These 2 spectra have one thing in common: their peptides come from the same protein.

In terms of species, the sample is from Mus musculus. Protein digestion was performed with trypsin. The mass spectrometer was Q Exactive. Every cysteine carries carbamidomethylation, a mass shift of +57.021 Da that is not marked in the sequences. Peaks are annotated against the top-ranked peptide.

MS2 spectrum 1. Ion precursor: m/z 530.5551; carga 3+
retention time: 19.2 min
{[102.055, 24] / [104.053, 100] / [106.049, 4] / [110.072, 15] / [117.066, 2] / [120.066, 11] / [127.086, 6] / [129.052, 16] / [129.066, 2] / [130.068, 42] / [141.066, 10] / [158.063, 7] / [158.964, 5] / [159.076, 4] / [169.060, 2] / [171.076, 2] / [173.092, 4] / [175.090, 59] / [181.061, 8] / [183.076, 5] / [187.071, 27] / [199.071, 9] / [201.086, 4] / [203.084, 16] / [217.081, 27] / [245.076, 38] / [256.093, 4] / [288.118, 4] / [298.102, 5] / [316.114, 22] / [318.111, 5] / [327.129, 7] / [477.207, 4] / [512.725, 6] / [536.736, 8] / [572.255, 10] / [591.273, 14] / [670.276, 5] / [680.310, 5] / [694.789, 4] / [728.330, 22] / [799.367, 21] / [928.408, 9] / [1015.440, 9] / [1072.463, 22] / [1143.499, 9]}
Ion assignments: 120.07: y1 | 591.27: y5 | 728.33: y6 | 799.37: y7 | 928.41: y8 | 1015.44: y9 | 1072.46: y10 | 536.74: y10^2 | 1143.50: y11 | 572.26: y11^2 | 203.08: b2 | 318.11: b3 | 102.06: y1-H2O | 288.12: y3-H2O | 175.09: a2 | 129.07: internal AG | 159.08: internal AD-CO | 173.09: internal EA-CO | 183.08: internal EA-H2O | 187.07: internal AD | 199.07: internal SE-H2O | 201.09: internal EA | 217.08: internal SE | 245.08: internal DE | 298.10: internal ADE-H2O | 316.11: internal ADE | 104.05: imm. M | 110.07: imm. H
Suggested sequence: MADEAGSEAHREGET (0.99)

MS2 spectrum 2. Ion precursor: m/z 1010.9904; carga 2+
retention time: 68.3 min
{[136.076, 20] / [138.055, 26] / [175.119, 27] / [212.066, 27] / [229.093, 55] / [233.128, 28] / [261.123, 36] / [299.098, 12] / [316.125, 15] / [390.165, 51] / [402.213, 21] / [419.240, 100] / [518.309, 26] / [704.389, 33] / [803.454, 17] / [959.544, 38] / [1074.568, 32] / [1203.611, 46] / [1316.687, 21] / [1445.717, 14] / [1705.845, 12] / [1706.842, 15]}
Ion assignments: 175.12: y1 | 419.24: y3 | 518.31: y4 | 704.39: y5 | 803.45: y6 | 959.54: y8 | 1074.57: y9 | 1203.61: y10 | 1316.69: y11 | 1705.85: y14 | 229.09: b2 | 316.13: b3 | 402.21: y3-NH3 | 212.07: b2-NH3 | 299.10: b3-NH3 | 233.13: internal PY-CO | 261.12: internal PY | 390.17: internal PYE | 136.08: imm. Y | 1706.84: y14+i
Suggested sequence: NNSPYEIEN(deam)GVVWVPFR (0.99)

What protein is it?
Fibrinogen alpha chain (Fga, E9PV24).

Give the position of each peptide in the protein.
MADEAGSEAHREGET (525-539), NNSPYEIENGVVWVPFR (754-770).

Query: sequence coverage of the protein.
The sequence coverage is 32 of 789 residues, equal to 4%.